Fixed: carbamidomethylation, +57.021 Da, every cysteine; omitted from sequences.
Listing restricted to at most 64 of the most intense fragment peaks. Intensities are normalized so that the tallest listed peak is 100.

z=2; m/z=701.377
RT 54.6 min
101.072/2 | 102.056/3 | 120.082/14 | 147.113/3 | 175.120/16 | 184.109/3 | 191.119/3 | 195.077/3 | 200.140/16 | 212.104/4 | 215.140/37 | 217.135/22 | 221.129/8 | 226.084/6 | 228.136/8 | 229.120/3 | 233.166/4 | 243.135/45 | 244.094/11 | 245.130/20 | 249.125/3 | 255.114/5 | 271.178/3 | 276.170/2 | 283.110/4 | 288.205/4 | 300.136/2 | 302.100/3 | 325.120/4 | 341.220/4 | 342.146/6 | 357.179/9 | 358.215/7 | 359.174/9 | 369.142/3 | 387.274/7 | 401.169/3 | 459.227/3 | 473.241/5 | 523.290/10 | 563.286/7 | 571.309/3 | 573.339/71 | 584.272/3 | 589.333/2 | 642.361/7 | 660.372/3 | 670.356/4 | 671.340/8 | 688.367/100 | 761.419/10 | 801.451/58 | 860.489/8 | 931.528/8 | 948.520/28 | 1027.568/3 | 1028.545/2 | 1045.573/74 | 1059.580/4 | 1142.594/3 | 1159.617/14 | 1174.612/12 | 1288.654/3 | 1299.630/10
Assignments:
  175.120 y1
  288.205 y2
  387.274 y3
  573.339 y5
  688.367 y6
  801.451 y7
  948.520 y8
  1045.573 y9
  523.290 y9²⁺
  1159.617 y10
  1288.654 y11
  243.135 b2
  357.179 b3
  271.178 y2-NH3
  670.356 y6-H2O
  671.340 y6-NH3
  1027.568 y9-H2O
  1028.545 y9-NH3
  1142.594 y10-NH3
  571.309 y10-H2O²⁺
  584.272 b5-NH3
  215.140 a2
  184.109 int(NP-CO)
  212.104 int(NP)
  217.135 int(PF-CO)
  226.084 int(EN-H2O)
  229.120 int(LN[+0.9840])
  244.094 int(EN)
  245.130 int(PF)
  302.100 int(N[+0.9840]GE)
  358.215 int(PFL)
  359.174 int(NPF)
  401.169 int(N[+0.9840]GEV)
  473.241 int(PFLN[+0.9840])
  102.056 E immonium
  120.082 F immonium
Plausible peptides:
1) IENPFLN[+0.9840]GEVIR: 0.99
PTMs: deamidation on N7 | Matched intensity: 80% | Cleavages seen: 10 of 11 | From protein: 3-hydroxyacyl-CoA dehydrogenase type-2 (HSD17B10, Q99714) | Taxon: Homo sapiens | Measured neutral mass: 1400.739 Da | Order not fixed by the main ion series: G8-E9

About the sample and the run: Species sampled: Homo sapiens. Sample details: clinical group: histologically normal; time: adult; material: liver; extract: basic reversed-phase peptide fractionation; method: basic reversed-phase fractionation, LTQ Orbitrap Velos; fraction: 07. MS2 fragmentation method: HCD.